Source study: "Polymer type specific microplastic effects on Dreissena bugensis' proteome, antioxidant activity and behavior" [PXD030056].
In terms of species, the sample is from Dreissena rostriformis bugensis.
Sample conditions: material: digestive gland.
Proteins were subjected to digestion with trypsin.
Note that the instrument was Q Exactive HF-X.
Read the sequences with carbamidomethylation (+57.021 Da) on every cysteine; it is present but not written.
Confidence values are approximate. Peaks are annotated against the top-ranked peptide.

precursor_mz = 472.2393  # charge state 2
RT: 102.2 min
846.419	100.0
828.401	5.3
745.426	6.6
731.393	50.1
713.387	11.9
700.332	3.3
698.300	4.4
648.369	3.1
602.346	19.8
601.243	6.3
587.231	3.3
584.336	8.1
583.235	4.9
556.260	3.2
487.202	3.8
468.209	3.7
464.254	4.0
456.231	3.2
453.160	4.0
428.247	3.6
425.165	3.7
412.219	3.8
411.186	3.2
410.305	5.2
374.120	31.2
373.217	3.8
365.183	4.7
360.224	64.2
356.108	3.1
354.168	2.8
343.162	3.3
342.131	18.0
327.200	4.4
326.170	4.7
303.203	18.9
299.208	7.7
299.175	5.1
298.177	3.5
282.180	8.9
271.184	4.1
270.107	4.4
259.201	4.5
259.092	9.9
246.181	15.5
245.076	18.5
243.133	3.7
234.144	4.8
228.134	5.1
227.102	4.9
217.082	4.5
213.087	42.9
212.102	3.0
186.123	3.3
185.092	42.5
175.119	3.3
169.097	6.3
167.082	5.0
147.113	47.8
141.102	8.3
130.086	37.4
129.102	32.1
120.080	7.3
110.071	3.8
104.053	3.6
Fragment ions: y8 at 846.419, y4 at 360.224, y7 at 731.393, y1 at 147.113, b2 at 213.087, a2 at 185.092, y1-NH3 at 130.086, y1-H2O at 129.102, internal-DEE at 374.120, y6 at 602.346, y3 at 303.203, internal-DE at 245.076, b3 at 342.131, y2 at 246.181, y7-H2O at 713.387, internal-EE at 259.092, y6-H2O at 584.336, internal-IGG at 228.134, internal-DE-CO at 217.082, b7 at 698.300, b4-H2O at 453.160, internal-DEEI at 487.202, internal-EI at 243.133, internal-DEE-H2O at 356.108
Best candidate: PDEEIGGVK
Reliability: 0.99
Also possible: n/a
PTMs: none; Elemental formula: C40H66N10O16; Calculated mass: 942.4658 Da; Precursor mass error: -1.9 ppm; Share of listed intensity explained: 77%; Backbone bonds with an ion: 7 of 8; Specificity: one end was not made by the enzyme; Order taken from the database: E4-I5